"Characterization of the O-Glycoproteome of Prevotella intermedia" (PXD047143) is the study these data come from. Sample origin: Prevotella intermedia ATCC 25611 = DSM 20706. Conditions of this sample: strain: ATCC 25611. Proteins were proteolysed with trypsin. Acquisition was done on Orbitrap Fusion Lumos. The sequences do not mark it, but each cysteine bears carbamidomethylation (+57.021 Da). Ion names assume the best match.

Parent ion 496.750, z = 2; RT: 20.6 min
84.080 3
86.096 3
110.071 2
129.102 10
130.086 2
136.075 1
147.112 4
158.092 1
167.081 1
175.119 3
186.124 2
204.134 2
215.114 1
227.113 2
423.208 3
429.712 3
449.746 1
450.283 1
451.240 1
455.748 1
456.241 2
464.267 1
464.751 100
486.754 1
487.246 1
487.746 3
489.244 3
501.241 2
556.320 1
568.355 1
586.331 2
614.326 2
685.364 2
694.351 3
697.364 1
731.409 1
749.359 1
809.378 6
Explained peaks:
- 86.096: imm. L/I
- 158.092: y1-NH3
- 175.119: y1
- 215.114: y2-NH3
- 227.113: b2-NH3
- 464.751: precursor-CH4SO++
- 487.746: precursor-H2O++
- 501.241: b4
- 556.320: y5-CH4SO
- 586.331: a5
- 614.326: b5
- 685.364: y6-CH4SO
- 697.364: b6-CH4SO
- 749.359: y6
Proposed peptide: SREQLM[+15.9949]GR
How sure: probable
PTMs: oxidation on M6
Elemental formula: C38H69N15O14S
Calculated monoisotopic mass: 991.4869 Da
Backbone bonds with an ion: 4 of 7
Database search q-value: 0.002
Protein match: tRNA-2-methylthio-N(6)-dimethylallyladenosine synthase (miaB, A0A2D3LI31)
Position in protein: 419-426
Stretches of unproven order: S1-R2, E3-Q4, M6-G7